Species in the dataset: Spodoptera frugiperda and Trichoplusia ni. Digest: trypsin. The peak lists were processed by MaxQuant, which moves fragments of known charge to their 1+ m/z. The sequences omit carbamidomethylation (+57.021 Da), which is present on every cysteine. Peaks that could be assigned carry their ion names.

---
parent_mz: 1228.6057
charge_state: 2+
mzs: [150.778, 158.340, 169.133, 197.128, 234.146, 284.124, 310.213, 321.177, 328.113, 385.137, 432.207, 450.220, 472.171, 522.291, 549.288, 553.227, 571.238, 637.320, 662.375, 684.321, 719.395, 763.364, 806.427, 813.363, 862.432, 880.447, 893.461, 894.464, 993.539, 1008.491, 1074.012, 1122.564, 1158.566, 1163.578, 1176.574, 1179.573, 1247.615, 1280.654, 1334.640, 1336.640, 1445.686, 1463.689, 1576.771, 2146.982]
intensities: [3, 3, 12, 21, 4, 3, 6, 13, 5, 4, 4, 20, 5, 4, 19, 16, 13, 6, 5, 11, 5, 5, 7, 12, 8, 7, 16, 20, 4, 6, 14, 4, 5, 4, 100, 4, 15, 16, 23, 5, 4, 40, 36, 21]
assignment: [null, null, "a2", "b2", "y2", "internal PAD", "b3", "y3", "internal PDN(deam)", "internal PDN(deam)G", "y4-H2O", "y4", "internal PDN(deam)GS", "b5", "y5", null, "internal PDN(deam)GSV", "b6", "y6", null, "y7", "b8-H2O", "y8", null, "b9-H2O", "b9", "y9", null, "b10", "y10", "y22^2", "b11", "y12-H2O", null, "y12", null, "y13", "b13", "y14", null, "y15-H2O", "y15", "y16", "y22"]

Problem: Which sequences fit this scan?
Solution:
1) VPLPDN(deam)GSVIESAPADSSGIVESSK 98%

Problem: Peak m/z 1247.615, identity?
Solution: Peak m/z 1247.615 -> y13: the last 13 residues (APADSSGIVESSK), charge 1+.

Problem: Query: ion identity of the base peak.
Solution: m/z 1176.574 = y12; the last 12 residues (PADSSGIVESSK), charge 1+.

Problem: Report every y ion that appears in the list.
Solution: y2, y3, y4, y5, y6, y7, y8, y9, y10, y12, y13, y14, y15, y16 and y22.